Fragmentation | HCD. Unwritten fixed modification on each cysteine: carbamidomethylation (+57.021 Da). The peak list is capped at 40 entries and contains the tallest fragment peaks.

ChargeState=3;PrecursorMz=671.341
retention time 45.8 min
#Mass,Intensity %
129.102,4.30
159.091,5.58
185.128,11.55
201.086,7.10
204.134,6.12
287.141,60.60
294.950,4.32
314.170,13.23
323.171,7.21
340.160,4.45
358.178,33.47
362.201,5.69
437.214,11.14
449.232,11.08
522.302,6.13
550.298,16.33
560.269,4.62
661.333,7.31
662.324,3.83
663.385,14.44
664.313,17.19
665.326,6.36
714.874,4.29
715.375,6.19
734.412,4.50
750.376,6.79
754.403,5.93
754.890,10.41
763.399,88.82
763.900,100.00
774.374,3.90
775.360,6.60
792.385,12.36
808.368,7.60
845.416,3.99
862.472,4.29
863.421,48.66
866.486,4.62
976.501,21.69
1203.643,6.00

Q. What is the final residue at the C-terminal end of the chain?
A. Residue: lysine (K).

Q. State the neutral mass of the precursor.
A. 2011.001 Da, from (m/z − 1.00728) × 3.

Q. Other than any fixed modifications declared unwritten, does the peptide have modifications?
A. Yes, acetylation on the N-terminus.

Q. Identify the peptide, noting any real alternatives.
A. [+42.0106]-MLAEPPQNLIAQSQSGTGK
Confidence in the match: very strong, 99%

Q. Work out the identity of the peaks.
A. 204.134 is y2, 362.201 is y4, 449.232 is y5, 792.385 is y8, 863.421 is y9, 976.501 is y10, 1203.643 is y12, 714.874 is y14++, 763.399 is y15++, 287.141 is b2, 358.178 is b3, 129.102 is y1-H2O, 560.269 is y6-NH3, 774.374 is y8-H2O, 775.360 is y8-NH3, 845.416 is y9-H2O, 754.403 is y15-H2O++, 754.890 is y15-NH3++, 185.128 is int(LA), 201.086 is int(AE), 314.170 is int(LAE), 323.171 is int(PPQ), 340.160 is int(PQN), 437.214 is int(PPQN), 550.298 is int(PPQNL), 663.385 is int(PPQNLI), 715.375 is y14++ isotope, 763.900 is y15++ isotope